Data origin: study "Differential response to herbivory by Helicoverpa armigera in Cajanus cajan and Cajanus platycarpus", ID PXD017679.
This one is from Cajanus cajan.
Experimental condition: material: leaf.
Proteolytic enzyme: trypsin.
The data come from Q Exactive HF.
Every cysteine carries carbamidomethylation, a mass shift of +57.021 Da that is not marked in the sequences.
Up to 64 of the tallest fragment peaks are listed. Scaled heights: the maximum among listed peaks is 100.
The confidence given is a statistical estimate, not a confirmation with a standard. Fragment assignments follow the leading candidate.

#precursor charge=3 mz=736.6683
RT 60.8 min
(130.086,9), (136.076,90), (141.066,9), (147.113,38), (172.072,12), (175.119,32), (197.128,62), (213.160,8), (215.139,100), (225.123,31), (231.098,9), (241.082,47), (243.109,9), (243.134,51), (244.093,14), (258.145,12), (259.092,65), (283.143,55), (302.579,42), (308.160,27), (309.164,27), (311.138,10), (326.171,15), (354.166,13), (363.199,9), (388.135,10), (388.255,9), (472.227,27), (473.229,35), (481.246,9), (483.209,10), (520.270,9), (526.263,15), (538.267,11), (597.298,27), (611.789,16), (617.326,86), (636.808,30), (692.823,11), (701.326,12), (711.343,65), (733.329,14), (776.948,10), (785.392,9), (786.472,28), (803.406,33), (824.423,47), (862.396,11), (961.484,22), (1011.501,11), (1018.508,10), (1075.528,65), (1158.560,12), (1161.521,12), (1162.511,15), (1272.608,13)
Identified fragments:
  175.119 y(1)
  363.199 y(3)
  526.263 y(4)
  597.298 y(5)
  711.343 y(6)
  824.423 y(7)
  961.484 y(8)
  481.246 y(8)(2+)
  1018.508 y(9)
  1075.528 y(10)
  538.267 y(10)(2+)
  611.789 y(11)(2+)
  733.329 y(13)(2+)
  243.134 b(2)
  1158.560 y(11)-CH4SO
  1272.608 y(12)-CH4SO
  701.326 y(13)-CH4SO(2+)
  225.123 b(2)-H2O
  354.166 b(3)-H2O
  483.209 b(4)-H2O
  215.139 a(2)
  231.098 internal EE-CO
  241.082 internal EE-H2O
  244.093 internal EN
  259.092 internal EE
  388.135 internal EEE
  136.076 immonium Y
Peptide: ELEEEIENM[Oxidation]GGHLNAYTSR
Probability correct: 99%
Modified residues: oxidation on M9
Calculated mass: 2206.9801 Da
Share of listed intensity explained: 55%
Backbone bonds with an ion: 12 of 18
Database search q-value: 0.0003
Measured neutral mass: 2206.983 Da